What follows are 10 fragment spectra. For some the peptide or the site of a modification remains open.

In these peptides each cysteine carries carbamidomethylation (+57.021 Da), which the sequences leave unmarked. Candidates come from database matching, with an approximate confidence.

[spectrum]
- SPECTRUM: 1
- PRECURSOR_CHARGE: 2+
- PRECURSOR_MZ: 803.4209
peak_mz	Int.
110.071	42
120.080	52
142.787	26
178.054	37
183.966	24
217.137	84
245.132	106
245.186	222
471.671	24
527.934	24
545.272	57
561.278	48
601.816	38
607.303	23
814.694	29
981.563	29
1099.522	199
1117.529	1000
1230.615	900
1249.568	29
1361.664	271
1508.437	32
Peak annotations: 245.186: y2 +IL, 561.278: b4, 1117.529: b9, 1230.615: b10 +L, 1361.664: b11 +M, 1099.522: b9-H2O, 607.303: b10-NH3^2, 217.137: LM-CO internal, 245.132: LM internal, 110.071: H immonium, 120.080: F immonium
Match: IFYHPETTQLMIL
ID confidence: 85%
Other candidates: nothing close
Termini: one end was not made by the enzyme | Residues the ladder does not order: I1-H4, P5-Q9

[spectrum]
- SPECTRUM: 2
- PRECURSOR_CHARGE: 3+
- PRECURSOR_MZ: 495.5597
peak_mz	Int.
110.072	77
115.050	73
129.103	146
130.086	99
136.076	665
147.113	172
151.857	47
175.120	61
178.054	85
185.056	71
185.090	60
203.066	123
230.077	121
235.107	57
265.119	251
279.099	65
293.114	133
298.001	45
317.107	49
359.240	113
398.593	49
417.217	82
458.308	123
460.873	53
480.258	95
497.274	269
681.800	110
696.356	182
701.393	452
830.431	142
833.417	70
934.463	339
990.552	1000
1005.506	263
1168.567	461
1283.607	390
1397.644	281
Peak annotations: 147.113: y1 +K, 696.356: y6, 833.417: y7 +H, 417.217: y7^2, 934.463: y8 +T, 1005.506: y9 +A, 1168.567: y10 +Y, 1397.644: y12 +N(+0.98)N, 203.066: b2 +SN(+0.98), 317.107: b3 +N, 129.103: y1-H2O, 130.086: y1-NH3, 185.056: b2-H2O, 230.077: N(+0.98)N internal, 235.107: YA internal, 110.072: H immonium, 136.076: Y immonium
Match: SN(+0.98)NYATHYAESVK
ID confidence: 90%
Other candidates: nothing close
Residues the ladder does not order: Y8-V12

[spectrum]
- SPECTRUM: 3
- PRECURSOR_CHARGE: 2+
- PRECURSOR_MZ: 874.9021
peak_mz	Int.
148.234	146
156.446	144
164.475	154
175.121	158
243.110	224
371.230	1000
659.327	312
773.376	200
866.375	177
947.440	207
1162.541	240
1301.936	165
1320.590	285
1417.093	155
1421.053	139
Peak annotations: 175.121: y1 +R, 659.327: y5, 773.376: y6 +N, 947.440: y8 +SS, 1162.541: y10 +SQ, 1320.590: y12 +SA, 866.375: prec-NH3^2, 243.110: NQ internal
Match: SVNQSASQSSNPCVQR
ID confidence: 90%
Other candidates: nothing close
Termini: one end was not made by the enzyme | Residues the ladder does not order: S1-Q4, S5-A6, S7-Q8, P12-Q15

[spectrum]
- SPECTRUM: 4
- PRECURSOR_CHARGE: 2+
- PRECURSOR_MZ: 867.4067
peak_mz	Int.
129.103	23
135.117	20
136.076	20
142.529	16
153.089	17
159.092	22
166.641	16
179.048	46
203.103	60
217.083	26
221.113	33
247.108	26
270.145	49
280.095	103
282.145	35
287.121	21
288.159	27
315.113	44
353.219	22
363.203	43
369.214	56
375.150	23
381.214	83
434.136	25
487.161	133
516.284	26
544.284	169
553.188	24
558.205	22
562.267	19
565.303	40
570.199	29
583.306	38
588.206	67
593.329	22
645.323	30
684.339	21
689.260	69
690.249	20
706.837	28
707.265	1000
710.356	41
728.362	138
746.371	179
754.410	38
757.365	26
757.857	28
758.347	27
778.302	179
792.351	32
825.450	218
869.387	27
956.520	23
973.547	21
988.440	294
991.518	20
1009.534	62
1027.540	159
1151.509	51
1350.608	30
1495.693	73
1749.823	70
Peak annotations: 221.113: y2 +TT, 553.188: y5 +CGD, 707.265: y7 +PG, 778.302: y8 +A, 988.440: y10 +PL, 1151.509: y11 +Y, 203.103: b2 +TT, 583.306: b6, 746.371: b7 +Y, 956.520: b9 +PL, 1027.540: b10 +A, 375.150: y4-H2O, 689.260: y7-H2O, 282.145: b3-H2O, 565.303: b6-H2O, 728.362: b7-H2O, 1009.534: b10-H2O, 1495.693: b15-H2O, 217.083: DT internal, 315.113: PGC internal, 381.214: PPSV internal, 434.136: CGDT internal, 487.161: PGCGD internal, 588.206: PGCGDT internal, 136.076: Y immonium
Match: TTPPSVYPLAPGCGDTT
ID confidence: 90%
Other candidates: nothing close
Termini: one end was not made by the enzyme | Residues the ladder does not order: P3-V6, P8-L9, P11-G12, C13-D15

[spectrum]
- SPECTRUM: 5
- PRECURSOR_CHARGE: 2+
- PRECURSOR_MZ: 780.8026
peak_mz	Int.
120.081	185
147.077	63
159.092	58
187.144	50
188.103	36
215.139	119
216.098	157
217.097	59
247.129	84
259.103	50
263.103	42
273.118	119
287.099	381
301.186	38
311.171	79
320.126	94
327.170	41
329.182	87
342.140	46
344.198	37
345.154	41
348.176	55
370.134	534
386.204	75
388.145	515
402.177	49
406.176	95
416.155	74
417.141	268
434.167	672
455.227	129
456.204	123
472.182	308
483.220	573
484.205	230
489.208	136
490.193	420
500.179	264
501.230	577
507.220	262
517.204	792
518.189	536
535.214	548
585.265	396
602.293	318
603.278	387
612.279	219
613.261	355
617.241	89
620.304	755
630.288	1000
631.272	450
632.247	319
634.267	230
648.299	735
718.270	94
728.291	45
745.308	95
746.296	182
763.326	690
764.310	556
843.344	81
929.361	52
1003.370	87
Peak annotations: 147.077: y1 +Q, 632.247: y6, 746.296: y7 +N, 843.344: y8 +P, 1003.370: y9 +C, 718.270: b6, 929.361: b8 +PN, 216.098: a3, 159.092: W immonium
Match: AGDWQCPNPGCGNQ
ID confidence: 50%
Other candidates: nothing close

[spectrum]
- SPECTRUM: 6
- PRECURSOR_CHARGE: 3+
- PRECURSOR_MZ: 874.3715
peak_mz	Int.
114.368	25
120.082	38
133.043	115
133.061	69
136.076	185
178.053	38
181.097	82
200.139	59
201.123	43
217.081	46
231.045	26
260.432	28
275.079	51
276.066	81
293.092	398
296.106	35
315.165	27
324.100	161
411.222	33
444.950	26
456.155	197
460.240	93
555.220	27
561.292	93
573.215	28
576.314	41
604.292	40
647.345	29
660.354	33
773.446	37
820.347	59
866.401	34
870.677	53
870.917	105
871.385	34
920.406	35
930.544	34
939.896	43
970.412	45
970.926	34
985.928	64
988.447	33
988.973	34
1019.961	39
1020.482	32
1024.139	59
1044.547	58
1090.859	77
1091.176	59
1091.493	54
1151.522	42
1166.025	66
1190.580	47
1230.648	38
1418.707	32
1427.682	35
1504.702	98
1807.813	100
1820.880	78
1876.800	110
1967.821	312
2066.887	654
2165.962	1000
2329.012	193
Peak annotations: 133.061: y1 +N, 293.092: y2 +C, 456.155: y3 +Y, 555.220: y4 +V, 576.314: b5, 647.345: b6 +A, 820.347: b14^2, 1807.813: b16 +PA, 1967.821: b17 +C, 2066.887: b18 +V, 2165.962: b19 +V, 2329.012: b20 +Y, 275.079: y2-H2O, 276.066: y2-NH3, 201.123: a2, 296.106: YC-CO internal, 324.100: YC internal, 133.043: C(cam) immonium, 136.076: Y immonium
Match: DLPIHACSYCGIHDPACVVYCN
ID confidence: 90%
Other candidates: nothing close
Termini: one end was not made by the enzyme | Residues the ladder does not order: D1-H5, C7-D14, P15-A16

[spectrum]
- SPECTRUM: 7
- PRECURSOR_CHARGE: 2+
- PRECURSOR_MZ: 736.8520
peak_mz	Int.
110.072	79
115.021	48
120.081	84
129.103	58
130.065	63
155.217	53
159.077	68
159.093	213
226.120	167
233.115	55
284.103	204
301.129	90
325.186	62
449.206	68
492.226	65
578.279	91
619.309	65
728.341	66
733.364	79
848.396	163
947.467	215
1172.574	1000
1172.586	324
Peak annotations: 492.226: y4, 733.364: y6 +LQ, 848.396: y7 +D, 947.467: y8 +V, 1172.574: y10 +PQ, 301.129: b2 +WN, 578.279: y10-NH3^2, 284.103: b2-NH3, 728.341: prec-NH3^2, 226.120: PQ internal, 325.186: PQV internal, 159.093: W immonium
Match: WNPQVDLQAMDR
ID confidence: 90%
Other candidates: nothing close
Termini: one end was not made by the enzyme | Residues the ladder does not order: W1-N2, P3-Q4, L7-Q8, A9-R12

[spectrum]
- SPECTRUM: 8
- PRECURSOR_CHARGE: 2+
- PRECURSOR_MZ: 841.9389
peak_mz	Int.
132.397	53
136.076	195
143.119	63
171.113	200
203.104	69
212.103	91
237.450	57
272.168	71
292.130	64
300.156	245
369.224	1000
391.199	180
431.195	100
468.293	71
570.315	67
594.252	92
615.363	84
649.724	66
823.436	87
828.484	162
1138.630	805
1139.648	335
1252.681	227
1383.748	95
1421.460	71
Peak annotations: 272.168: y2 +PR, 369.224: y3 +P, 468.293: y4 +V, 615.363: y5 +F, 828.484: y7 +NV, 1138.630: y10 +PNV, 1252.681: y11 +N, 171.113: b2 +VA, 300.156: b3 +E, 431.195: b4 +M, 143.119: a2, 212.103: NP internal
Match: VAEMNPNVNVFVPPR
ID confidence: 99%
Other candidates: nothing close
Termini: one end was not made by the enzyme | Residues the ladder does not order: V1-A2, P6-V8, N9-V10, P14-R15

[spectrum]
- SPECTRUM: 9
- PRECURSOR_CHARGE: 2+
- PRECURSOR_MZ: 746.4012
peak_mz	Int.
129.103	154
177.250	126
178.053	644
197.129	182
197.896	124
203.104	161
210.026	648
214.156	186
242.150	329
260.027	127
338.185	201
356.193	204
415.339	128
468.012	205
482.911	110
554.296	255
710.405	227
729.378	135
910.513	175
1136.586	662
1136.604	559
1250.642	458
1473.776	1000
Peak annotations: 554.296: y7, 710.405: y8 +R, 910.513: y10 +SI, 1136.604: y12 +PE, 1250.642: y13 +N, 242.150: b2 +QL, 356.193: b3 +N, 338.185: b3-H2O, 214.156: a2
Match: QLNPESIRPGGPGGL
ID confidence: 85%
Other candidates: nothing close
Termini: one end was not made by the enzyme | Residues the ladder does not order: Q1-L2, P4-E5, S6-I7, P9-L15

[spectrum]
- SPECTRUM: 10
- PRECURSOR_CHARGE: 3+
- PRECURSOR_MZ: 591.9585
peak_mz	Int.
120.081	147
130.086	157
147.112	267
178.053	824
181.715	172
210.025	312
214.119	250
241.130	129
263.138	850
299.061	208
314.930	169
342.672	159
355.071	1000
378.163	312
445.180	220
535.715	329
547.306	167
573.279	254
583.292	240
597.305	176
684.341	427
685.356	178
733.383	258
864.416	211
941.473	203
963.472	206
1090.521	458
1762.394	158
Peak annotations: 147.112: y1 +K, 547.306: y5, 733.383: y6 +W, 864.416: y7 +M, 1090.521: y9 +PE, 597.305: b6, 684.341: b7 +S, 342.672: b7^2, 130.086: y1-NH3, 241.130: b2-NH3
Match: TRPGANSPEMWSEAIK
ID confidence: 90%
Other candidates: nothing close
Termini: one end was not made by the enzyme | Residues the ladder does not order: T1-N6, P8-E9, S12-I15

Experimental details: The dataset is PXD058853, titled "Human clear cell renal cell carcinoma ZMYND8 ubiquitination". Taxonomy: Homo sapiens. enzyme=trypsin. MS instrument: LTQ Orbitrap Elite. Fragments with a clear isotope pattern were recalculated as singly charged ions.